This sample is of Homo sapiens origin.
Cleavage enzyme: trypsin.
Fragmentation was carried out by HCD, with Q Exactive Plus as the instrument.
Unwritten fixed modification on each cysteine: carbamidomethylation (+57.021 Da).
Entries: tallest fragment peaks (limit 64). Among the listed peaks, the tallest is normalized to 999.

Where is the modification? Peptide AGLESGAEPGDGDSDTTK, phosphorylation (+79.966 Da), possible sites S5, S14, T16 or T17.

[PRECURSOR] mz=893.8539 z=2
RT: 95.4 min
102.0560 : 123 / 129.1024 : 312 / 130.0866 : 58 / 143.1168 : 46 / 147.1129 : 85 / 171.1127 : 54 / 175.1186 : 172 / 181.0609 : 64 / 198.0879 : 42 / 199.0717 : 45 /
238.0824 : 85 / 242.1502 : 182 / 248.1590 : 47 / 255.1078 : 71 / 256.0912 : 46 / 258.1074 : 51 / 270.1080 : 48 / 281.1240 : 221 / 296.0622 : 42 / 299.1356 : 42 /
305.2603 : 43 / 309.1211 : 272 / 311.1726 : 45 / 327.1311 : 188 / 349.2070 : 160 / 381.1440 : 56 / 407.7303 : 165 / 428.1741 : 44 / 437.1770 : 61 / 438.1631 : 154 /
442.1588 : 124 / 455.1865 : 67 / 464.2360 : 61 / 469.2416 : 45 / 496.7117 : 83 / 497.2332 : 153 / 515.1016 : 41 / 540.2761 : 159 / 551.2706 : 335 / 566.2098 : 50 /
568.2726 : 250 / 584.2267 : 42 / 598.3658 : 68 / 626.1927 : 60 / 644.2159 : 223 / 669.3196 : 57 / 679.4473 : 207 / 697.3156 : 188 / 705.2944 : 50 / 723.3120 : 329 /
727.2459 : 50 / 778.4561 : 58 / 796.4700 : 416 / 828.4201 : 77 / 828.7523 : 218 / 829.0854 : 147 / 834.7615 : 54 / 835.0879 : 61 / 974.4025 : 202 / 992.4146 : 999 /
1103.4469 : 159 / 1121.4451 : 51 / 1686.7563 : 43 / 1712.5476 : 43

site: S5 | peptide: AGLES[Phospho]GAEPGDGDSDTTK. Supporting ion data: y5 at 551.2706, y7 at 723.3120 and y10 at 992.4146. Fit: S5, not S14. y5 at 551.2706, y7 at 723.3120 and y10 at 992.4146 can be explained by S5 but not by T16. It is S5, and not T17, that fits y5 at 551.2706, y7 at 723.3120 and y10 at 992.4146.

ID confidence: confident
Fragment matches: 102.0560 imm E, 129.1024 y1-H2O, 130.0866 y1-NH3, 143.1168 int. GL-CO, 147.1129 y1, 171.1127 int. GL, 242.1502 b3, 248.1590 y2, 258.1074 int. GAE, 270.1080 int. PGD, 296.0622 int. S[Phospho]GA, 327.1311 int. PGDG, 349.2070 y3, 442.1588 int. PGDGD, 464.2360 y4, 496.7117 y10²⁺, 497.2332 b6-H3PO4, 551.2706 y5, 568.2726 b7-H3PO4, 697.3156 b8-H3PO4, 705.2944 y7-H2O, 723.3120 y7, 974.4025 y10-H2O, 992.4146 y10, 1103.4469 y11-H2O, 1121.4451 y11